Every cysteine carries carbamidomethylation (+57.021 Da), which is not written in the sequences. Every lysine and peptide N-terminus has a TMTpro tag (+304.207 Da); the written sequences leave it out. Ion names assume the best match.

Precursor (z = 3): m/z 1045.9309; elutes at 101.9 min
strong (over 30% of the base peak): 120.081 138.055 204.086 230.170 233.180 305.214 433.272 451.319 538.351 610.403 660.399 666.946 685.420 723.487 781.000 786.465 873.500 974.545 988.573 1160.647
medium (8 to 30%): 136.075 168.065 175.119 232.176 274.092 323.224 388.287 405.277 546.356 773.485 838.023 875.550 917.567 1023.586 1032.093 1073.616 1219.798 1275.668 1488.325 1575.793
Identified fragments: nothing assigned
Best match: no confident match
Precursor neutral mass: 3134.771 Da

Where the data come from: Organism(s): Homo sapiens. The enzyme used for digestion was trypsin. The instrument in this experiment was Orbitrap Exploris 480; ions were fragmented by HCD.